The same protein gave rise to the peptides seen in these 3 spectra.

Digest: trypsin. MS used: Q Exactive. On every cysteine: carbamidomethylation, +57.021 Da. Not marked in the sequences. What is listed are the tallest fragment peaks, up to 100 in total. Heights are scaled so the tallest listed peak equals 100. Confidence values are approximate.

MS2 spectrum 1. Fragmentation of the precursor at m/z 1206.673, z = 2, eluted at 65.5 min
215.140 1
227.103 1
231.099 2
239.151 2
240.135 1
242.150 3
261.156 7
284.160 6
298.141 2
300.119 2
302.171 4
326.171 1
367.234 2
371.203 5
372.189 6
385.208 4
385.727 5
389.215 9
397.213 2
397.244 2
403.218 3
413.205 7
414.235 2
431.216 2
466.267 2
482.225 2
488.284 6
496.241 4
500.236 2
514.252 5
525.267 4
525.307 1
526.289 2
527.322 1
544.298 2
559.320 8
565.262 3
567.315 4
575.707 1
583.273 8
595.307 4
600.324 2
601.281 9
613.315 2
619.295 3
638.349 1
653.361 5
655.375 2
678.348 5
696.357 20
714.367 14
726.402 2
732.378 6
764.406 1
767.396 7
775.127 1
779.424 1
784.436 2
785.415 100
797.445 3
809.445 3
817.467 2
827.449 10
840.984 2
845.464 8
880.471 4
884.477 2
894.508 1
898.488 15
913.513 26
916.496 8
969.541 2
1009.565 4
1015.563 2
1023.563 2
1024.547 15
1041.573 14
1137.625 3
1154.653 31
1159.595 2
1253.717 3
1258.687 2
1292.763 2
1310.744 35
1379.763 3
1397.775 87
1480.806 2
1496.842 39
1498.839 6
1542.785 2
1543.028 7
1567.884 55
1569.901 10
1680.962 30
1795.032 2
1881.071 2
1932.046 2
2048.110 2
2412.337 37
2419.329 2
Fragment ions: 215.140 [internal-LT], 227.103 [internal-PE], 231.099 [internal-TE], 242.150 [internal-IQ], 261.156 [y3], 284.160 [b3-H2O], 298.141 [internal-PEA], 302.171 [b3], 371.203 [y4-H2O], 372.189 [y4-NH3], 385.208 [b4-H2O], 389.215 [y4], 403.218 [b4], 431.216 [internal-SLTE], 488.284 [y5], 514.252 [b5-H2O], 525.267 [internal-PEAVQ], 559.320 [y6], 601.281 [b6-H2O], 619.295 [b6], 714.367 [b7-H2O], 732.378 [b7], 767.396 [y8-H2O], 784.436 [y16 2+], 785.415 [y8], 817.467 [a8], 827.449 [b8-H2O], 840.984 [y17 2+], 845.464 [b8], 898.488 [b9-H2O], 913.513 [y9], 916.496 [b9], 1015.563 [b10], 1023.563 [y10-H2O], 1024.547 [y10-NH3], 1041.573 [y10], 1137.625 [y11-NH3], 1154.653 [y11], 1253.717 [y12], 1258.687 [b13], 1310.744 [y13], 1379.763 [y14-H2O], 1397.775 [y14], 1496.842 [y15], 1567.884 [y16], 1680.962 [y17], 1881.071 [y19], 2412.337 [precursor]
Best hit: TSLTESLLAVSGVIQKPEAVQGGK
Estimated probability: 0.99

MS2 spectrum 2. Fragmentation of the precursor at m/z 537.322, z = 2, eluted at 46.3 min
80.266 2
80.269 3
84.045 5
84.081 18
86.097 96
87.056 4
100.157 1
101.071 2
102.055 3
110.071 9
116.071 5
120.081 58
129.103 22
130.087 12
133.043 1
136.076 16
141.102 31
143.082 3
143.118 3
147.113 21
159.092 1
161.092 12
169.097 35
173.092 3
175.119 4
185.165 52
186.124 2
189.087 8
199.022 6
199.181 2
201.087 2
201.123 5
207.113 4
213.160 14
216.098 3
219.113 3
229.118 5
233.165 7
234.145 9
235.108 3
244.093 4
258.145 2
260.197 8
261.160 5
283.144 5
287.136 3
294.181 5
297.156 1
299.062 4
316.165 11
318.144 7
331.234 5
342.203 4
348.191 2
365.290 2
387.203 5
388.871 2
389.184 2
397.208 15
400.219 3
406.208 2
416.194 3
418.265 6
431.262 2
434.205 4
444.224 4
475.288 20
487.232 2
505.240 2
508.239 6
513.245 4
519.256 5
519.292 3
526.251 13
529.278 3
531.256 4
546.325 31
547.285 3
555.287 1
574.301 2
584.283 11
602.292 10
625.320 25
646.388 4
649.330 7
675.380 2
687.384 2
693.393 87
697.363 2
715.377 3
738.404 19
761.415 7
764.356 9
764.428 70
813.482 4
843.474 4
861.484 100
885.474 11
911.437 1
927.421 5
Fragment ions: 84.081 [immonium K-NH3], 86.097 [immonium L/I], 120.081 [immonium F], 129.103 [y1-H2O], 130.087 [y1-NH3], 141.102 [internal-PA-CO], 147.113 [y1], 169.097 [internal-PA], 185.165 [a2], 213.160 [b2], 216.098 [internal-AGS], 219.113 [internal-AF], 260.197 [y2], 287.136 [internal-AGSA], 316.165 [internal-PAF], 331.234 [y3], 387.203 [internal-PAFA], 418.265 [y4], 444.224 [internal-PAFAG], 475.288 [y5], 531.256 [internal-PAFAGS], 546.325 [y6], 675.380 [y7-H2O], 693.393 [y7], 764.428 [y8], 843.474 [y9-H2O], 861.484 [y9]
Best hit: IVPAFAGSALK
Estimated probability: 0.99
Likely co-fragmented peptide: TSFLVEYSK, 2+, precursor 537.28. Ions: 189.087 [b2], 234.145 [y2], 397.208 [y3], 526.251 [y4], 625.320 [y5], 738.404 [y6], 885.474 [y7]

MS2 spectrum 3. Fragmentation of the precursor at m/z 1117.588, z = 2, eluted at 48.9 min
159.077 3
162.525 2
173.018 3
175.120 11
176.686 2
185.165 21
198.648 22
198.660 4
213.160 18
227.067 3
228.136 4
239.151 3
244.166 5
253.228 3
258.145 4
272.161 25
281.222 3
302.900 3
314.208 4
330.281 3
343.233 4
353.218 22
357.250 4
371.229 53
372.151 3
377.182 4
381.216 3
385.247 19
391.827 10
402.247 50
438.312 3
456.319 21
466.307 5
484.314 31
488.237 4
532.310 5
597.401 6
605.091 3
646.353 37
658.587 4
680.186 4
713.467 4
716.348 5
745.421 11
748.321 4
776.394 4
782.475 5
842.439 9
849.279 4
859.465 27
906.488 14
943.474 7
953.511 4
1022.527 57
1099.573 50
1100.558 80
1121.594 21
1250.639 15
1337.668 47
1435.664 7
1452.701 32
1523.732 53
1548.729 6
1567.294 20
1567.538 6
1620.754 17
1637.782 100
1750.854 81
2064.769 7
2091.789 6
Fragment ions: 159.077 [internal-TG], 185.165 [a2], 213.160 [b2], 228.136 [internal-LN], 272.161 [internal-ITG], 314.208 [b3], 343.233 [a4], 353.218 [b4-H2O], 371.229 [b4], 372.151 [internal-NEQ], 377.182 [internal-VYN], 385.247 [internal-ITGI], 456.319 [a5], 466.307 [b5-H2O], 484.314 [b5], 532.310 [y4], 597.401 [b6], 646.353 [y5], 745.421 [y6], 782.475 [b8], 842.439 [y7-NH3], 859.465 [y7], 1022.527 [y8], 1121.594 [y9], 1250.639 [y10], 1337.668 [y11], 1435.664 [y12-NH3], 1452.701 [y12], 1523.732 [y13], 1620.754 [y14-NH3], 1637.782 [y14], 1750.854 [y15]
Best hit: VITGILNADSEVYNVNEQKK
Estimated probability: 0.99

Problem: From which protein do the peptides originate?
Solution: Elongation factor G (fusA, A0A0B7GUM4, Treponema phagedenis).

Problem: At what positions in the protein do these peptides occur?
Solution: TSLTESLLAVSGVIQKPEAVQGGK (22-45), IVPAFAGSALK (249-259), VITGILNADSEVYNVNEQKK (322-341).

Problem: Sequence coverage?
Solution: 55 of 693 amino acid residues (8%).